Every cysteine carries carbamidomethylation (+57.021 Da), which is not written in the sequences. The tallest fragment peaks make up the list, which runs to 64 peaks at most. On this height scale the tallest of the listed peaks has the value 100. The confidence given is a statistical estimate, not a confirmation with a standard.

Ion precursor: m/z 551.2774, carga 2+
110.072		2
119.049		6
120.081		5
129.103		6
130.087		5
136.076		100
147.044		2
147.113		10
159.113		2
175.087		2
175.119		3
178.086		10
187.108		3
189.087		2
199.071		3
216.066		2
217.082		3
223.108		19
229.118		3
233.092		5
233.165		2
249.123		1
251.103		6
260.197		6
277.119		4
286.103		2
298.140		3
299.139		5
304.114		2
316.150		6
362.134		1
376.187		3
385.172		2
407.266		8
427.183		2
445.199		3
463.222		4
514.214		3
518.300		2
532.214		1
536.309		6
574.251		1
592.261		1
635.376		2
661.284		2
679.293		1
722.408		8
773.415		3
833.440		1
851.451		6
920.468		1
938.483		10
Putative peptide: YSESVEFIK
How sure: confident
PTMs: none; Monoisotopic mass: 1100.5390 Da; Mass error: +1.1 ppm; Backbone bonds with an ion: 8 of 8; Order not shown by the fragments: none
Peak annotations: y1 +K at 147.113; y2 +I at 260.197; y3 +F at 407.266; y4 +E at 536.309; y5 +V at 635.376; y6 +S at 722.408; y7 +E at 851.451; y8 +S at 938.483; b2 +YS at 251.103; y1-H2O at 129.103; y1-NH3 at 130.087; y4-H2O at 518.300; y7-H2O at 833.440; y8-H2O at 920.468; b2-H2O at 233.092; b3-H2O at 362.134; a2 at 223.108; internal-SV-CO at 159.113; internal-SV at 187.108; internal-SE-CO at 189.087; internal-SE-H2O at 199.071; internal-SE at 217.082; internal-VE at 229.118; internal-EF-CO at 249.123; internal-EF at 277.119; internal-SES-H2O at 286.103; internal-ESV-H2O at 298.140; internal-SES at 304.114; internal-ESV at 316.150; internal-VEF at 376.187; internal-SVEF at 463.222; immonium F at 120.081; immonium Y at 136.076

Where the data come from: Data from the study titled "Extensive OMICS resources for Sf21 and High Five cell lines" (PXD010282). The study covers Spodoptera frugiperda and Trichoplusia ni. Sample details: strain: Sf21; material: cells; extract: tryptic peptides, high pH reversed-phase prefractionated; method: MaxQuant Andromeda peak list, HCD FTMS. Peptides were produced with trypsin as the protease. Note that fragments of known charge are reported as if singly charged.